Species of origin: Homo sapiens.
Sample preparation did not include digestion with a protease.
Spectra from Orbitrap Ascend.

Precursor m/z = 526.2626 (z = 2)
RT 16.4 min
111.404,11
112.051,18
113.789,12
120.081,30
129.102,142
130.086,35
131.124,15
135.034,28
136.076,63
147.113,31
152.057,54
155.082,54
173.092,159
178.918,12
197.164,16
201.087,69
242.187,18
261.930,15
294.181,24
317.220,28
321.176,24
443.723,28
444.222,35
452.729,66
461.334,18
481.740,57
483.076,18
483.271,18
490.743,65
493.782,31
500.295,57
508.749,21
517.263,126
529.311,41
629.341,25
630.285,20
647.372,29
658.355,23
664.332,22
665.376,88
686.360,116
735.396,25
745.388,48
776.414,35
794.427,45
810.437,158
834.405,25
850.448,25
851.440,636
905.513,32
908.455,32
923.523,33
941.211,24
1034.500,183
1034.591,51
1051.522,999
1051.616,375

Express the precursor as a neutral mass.
It comes to 1050.511 Da, via (m/z − 1.00728) × 2.

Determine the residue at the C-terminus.
Phenylalanine (F).

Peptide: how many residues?
Length: 9 residues.

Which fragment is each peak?
y2 (294.181), y5 (665.376), y7 (851.440), y8^2 (490.743), b2 (201.087), b6 (630.285), b8^2 (443.723), y6-H2O (776.414), y7-NH3 (834.405), y8-H2O^2 (481.740), a2 (173.092), parent-H2O^2 (517.263), parent (1051.522), internal SRQK (500.295), imm F (120.081)

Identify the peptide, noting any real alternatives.
AEGESRQKF
ID confidence: firm, 99%

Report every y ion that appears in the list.
y2, y5, y7 and y8.

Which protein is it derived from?
Ubinuclein-1 (UBN1, Q9NPG3), residues 375 to 383.

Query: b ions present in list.
b2, b6 and b8.